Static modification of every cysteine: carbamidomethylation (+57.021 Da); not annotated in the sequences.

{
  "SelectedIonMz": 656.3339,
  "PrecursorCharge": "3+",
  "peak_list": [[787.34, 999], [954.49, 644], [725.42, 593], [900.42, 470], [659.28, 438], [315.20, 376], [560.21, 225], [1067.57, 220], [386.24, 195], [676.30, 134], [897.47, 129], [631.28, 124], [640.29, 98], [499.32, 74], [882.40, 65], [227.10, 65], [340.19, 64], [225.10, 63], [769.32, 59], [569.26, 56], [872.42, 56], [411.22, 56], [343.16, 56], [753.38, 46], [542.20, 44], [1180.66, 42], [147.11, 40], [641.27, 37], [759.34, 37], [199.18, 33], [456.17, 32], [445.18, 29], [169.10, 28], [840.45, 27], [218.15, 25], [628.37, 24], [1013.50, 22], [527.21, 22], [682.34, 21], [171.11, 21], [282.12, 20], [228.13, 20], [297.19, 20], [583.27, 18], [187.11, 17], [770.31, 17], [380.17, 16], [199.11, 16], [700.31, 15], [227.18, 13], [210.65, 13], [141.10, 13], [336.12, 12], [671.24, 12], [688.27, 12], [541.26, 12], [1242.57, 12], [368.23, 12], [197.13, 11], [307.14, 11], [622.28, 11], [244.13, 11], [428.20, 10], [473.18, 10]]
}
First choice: SHGYDVQIIGGDPEIAPAK
Match confidence: 0.99
Mods: none
Molecular formula: C87H135N23O29
Matched intensity: 91%
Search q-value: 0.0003
Taxon: Nitrososphaera viennensis
Peak identities:
| m/z | ion |
|---|---|
| 787.34 | b7 |
| 954.49 | y10 |
| 725.42 | y7 |
| 900.42 | b8 |
| 659.28 | b6 |
| 315.20 | y3 |
| 560.21 | b5 |
| 1067.57 | y11 |
| 386.24 | y4 |
| 897.47 | y9 |
| 631.28 | a6 |
| 499.32 | y5 |
| 882.40 | b8-H2O |
| 227.10 | internal-PE |
| 340.19 | internal-PEI |
| 225.10 | b2 |
| 769.32 | b7-H2O |
| 872.42 | a8 |
| 411.22 | internal-PEIA |
| 343.16 | internal-DVQ |
| 542.20 | b5-H2O |
| 1180.66 | y12 |
| 147.11 | y1 |
| 641.27 | b6-H2O |
| 759.34 | a7 |
| 199.18 | internal-II-CO |
| 445.18 | b4 |
| 169.10 | internal-AP |
| 840.45 | y8 |
| 218.15 | y2 |
| 628.37 | y6 |
| 1013.50 | b9 |
| 171.11 | internal-IG |
| 282.12 | b3 |
| 228.13 | internal-VQ |
| 297.19 | y3-H2O |
| 770.31 | b7-NH3 |
| 199.11 | internal-PE-CO |
| 227.18 | internal-II |
| 141.10 | internal-AP-CO |
| 336.12 | internal-GYD |
| 1242.57 | b12 |
| 368.23 | y4-H2O |
| 473.18 | internal-HGYD |

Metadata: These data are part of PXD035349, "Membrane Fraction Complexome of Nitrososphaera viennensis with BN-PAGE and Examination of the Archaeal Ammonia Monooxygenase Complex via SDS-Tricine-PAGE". Organism of origin: Nitrososphaera viennensis EN76. Sample conditions: strain: EN76; material: membrane fraction; medium: freshwater medium with ammonium chloride and pyruvate; setting: continuous bioreactor culture; extract: n-dodecyl-beta-D-maltoside solubilised membrane proteins, gel bands. Digestion of the proteins employed trypsin. MS/MS acquired on Q Exactive HF. Where isotope peaks gave a fragment's charge, it was converted to its singly charged m/z.